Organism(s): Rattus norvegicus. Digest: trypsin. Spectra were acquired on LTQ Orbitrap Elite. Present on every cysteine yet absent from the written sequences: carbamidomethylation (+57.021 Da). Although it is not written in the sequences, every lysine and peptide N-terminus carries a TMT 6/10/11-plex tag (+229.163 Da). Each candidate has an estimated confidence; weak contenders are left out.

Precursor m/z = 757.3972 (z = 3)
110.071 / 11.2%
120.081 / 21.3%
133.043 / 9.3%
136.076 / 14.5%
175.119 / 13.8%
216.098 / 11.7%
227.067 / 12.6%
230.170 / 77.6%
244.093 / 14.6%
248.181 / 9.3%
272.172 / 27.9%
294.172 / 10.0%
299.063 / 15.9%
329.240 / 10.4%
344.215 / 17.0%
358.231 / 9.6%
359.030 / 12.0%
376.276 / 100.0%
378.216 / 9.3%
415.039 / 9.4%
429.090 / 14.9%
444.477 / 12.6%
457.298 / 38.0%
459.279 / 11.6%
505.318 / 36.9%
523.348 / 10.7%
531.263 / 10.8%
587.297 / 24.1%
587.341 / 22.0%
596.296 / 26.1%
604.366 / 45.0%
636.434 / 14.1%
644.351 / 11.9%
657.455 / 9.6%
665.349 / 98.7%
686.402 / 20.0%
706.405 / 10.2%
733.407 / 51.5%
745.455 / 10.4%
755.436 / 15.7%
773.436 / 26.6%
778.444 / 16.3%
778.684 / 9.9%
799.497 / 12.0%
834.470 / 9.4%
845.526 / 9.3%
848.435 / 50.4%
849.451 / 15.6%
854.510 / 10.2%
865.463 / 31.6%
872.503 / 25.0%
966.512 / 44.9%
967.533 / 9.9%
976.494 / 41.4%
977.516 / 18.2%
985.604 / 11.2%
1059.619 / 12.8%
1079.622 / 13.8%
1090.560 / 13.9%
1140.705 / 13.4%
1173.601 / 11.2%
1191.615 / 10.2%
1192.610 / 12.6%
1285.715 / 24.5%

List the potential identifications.
NLFEDQNTLTSICEK (near certain)

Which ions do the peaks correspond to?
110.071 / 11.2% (unknown)
120.081 / 21.3% (imm. F)
133.043 / 9.3% (imm. C(cam))
136.076 / 14.5% (unknown)
175.119 / 13.8% (unknown)
216.098 / 11.7% (int(NT))
227.067 / 12.6% (unknown)
230.170 / 77.6% (tag ion)
244.093 / 14.6% (int(DQ))
248.181 / 9.3% (unknown)
272.172 / 27.9% (unknown)
294.172 / 10.0% (unknown)
299.063 / 15.9% (unknown)
329.240 / 10.4% (unknown)
344.215 / 17.0% (b1)
358.231 / 9.6% (unknown)
359.030 / 12.0% (unknown)
376.276 / 100.0% (y1)
378.216 / 9.3% (unknown)
415.039 / 9.4% (unknown)
429.090 / 14.9% (unknown)
444.477 / 12.6% (unknown)
457.298 / 38.0% (b2)
459.279 / 11.6% (unknown)
505.318 / 36.9% (y2)
523.348 / 10.7% (unknown)
531.263 / 10.8% (unknown)
587.297 / 24.1% (unknown)
587.341 / 22.0% (b3-NH3)
596.296 / 26.1% (unknown)
604.366 / 45.0% (b3)
636.434 / 14.1% (unknown)
644.351 / 11.9% (unknown)
657.455 / 9.6% (unknown)
665.349 / 98.7% (y3)
686.402 / 20.0% (unknown)
706.405 / 10.2% (unknown)
733.407 / 51.5% (b4)
745.455 / 10.4% (unknown)
755.436 / 15.7% (unknown)
773.436 / 26.6% (unknown)
778.444 / 16.3% (unknown)
778.684 / 9.9% (unknown)
799.497 / 12.0% (unknown)
834.470 / 9.4% (unknown)
845.526 / 9.3% (unknown)
848.435 / 50.4% (b5)
849.451 / 15.6% (unknown)
854.510 / 10.2% (unknown)
865.463 / 31.6% (y5)
872.503 / 25.0% (unknown)
966.512 / 44.9% (y6)
967.533 / 9.9% (unknown)
976.494 / 41.4% (b6)
977.516 / 18.2% (unknown)
985.604 / 11.2% (unknown)
1059.619 / 12.8% (unknown)
1079.622 / 13.8% (unknown)
1090.560 / 13.9% (unknown)
1140.705 / 13.4% (unknown)
1173.601 / 11.2% (unknown)
1191.615 / 10.2% (unknown)
1192.610 / 12.6% (unknown)
1285.715 / 24.5% (unknown)

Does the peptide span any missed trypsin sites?
None.

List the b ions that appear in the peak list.
b1, b2, b3, b4, b5 and b6.

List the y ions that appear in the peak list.
y1, y2, y3, y5 and y6.

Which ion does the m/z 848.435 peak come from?
That peak, m/z 848.435, is b5: the first 5 residues (NLFED), charge 1+.